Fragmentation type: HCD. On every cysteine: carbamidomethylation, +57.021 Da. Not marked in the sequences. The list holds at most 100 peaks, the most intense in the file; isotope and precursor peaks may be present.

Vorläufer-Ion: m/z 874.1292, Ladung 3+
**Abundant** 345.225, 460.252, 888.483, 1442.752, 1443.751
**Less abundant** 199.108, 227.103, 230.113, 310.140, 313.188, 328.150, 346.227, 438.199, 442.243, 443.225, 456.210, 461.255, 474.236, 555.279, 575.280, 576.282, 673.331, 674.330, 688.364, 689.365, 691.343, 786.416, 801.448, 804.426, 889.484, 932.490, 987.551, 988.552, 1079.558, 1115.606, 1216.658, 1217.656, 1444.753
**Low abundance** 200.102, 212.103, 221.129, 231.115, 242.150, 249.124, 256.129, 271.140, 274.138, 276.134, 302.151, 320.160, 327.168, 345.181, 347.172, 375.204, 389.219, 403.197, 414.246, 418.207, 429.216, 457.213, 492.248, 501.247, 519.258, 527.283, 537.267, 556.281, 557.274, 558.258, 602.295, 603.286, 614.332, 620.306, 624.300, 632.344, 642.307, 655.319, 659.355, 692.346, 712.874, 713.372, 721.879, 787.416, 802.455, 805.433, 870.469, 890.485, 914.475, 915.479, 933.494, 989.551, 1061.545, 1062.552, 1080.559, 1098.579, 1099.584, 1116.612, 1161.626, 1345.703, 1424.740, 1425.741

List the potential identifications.
TATFAQALQFVPETQVSLLDN[Deamidated]GLR [confident, 99%]

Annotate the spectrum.
199.108: internal PE-CO, 200.102: internal AQ, 212.103: internal TQ-H2O, 221.129: internal TF-CO, 227.103: internal PE, 230.113: internal TQ, 231.115: internal TF-H2O, 242.150: internal LQ, 249.124: internal TF, 256.129: b3-H2O, 271.140: internal AQA, 274.138: b3, 276.134: internal QF, 302.151: internal ATF-H2O, 310.140: internal PET-H2O, 313.188: internal QAL, 320.160: internal ATF, 328.150: internal PET, 345.225: y3, 346.227: y3 13C, 347.172: internal FAQ, 375.204: internal QFV, 389.219: internal LQF, 403.197: b4-H2O, 418.207: internal FAQA, 442.243: y4-H2O, 443.225: y4-NH3, 456.210: internal PETQ, 457.213: internal PETQ 13C, 460.252: y4, 461.255: y4 13C, 474.236: b5-H2O, 492.248: b5, 555.279: internal PETQV, 556.281: internal PETQV 13C, 557.274: y5-H2O, 558.258: y5-NH3, 575.280: y5, 576.282: y5 13C, 602.295: b6-H2O, 620.306: b6, 642.307: internal PETQVS, 673.331: b7-H2O, 674.330: b7-H2O 13C, 688.364: y6, 689.365: y6 13C, 691.343: b7, 692.346: b7 13C, 712.874: y13-H2O^2, 713.372: y13-H2O^2 13C, 721.879: y13^2, 786.416: b8-H2O, 787.416: b8-H2O 13C, 801.448: y7, 802.455: y7 13C, 804.426: b8, 805.433: b8 13C, 870.469: y8-H2O, 888.483: y8, 889.484: y8 13C, 890.485: y8 13C2, 914.475: b9-H2O, 915.479: b9-H2O 13C, 932.490: b9, 933.494: b9 13C, 987.551: y9, 988.552: y9 13C, 989.551: y9 13C2, 1061.545: b10-H2O, 1062.552: b10-H2O 13C, 1079.558: b10, 1080.559: b10 13C, 1098.579: y10-NH3, 1099.584: y10-NH3 13C, 1115.606: y10, 1116.612: y10 13C, 1216.658: y11, 1217.656: y11 13C, 1345.703: y12, 1424.740: y13-H2O, 1425.741: y13-H2O 13C, 1442.752: y13, 1443.751: y13 13C, 1444.753: y13 13C2

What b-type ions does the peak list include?
b3, b5, b6, b7, b8, b9 and b10.

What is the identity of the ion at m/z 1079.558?
At m/z 1079.558: b10, corresponding to the first 10 residues (TATFAQALQF), charge 1+.

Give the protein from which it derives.
Cytochrome b-c1 complex subunit 1, mitochondrial (UQCRC1, P31930), residues 35 to 58.